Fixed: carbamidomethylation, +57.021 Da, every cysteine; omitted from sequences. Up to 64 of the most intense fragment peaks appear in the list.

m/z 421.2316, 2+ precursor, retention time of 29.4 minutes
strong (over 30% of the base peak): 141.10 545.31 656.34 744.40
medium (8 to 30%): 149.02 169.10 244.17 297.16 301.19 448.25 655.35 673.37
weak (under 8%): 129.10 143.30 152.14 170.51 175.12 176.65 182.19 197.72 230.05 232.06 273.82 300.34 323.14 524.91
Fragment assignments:
129.10 → y1-H2O
141.10 → a2
169.10 → b2
244.17 → y2
297.16 → b3
301.19 → y3
448.25 → y4
545.31 → y5
656.34 → y6-NH3
673.37 → y6
744.40 → y7
Ranked matches:
1. PAQPFGPK, probability 0.99
Elemental formula: C40H60N10O10 | Precursor mass error: -0.9 ppm | Intensity explained: 83% | Bond coverage: 6 of 7 | Protein match: ETS translocation variant 4 (ETV4, P43268) | Order not fixed by the main ion series: P7-K8

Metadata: Biological source: Homo sapiens. Fragmentation used: HCD.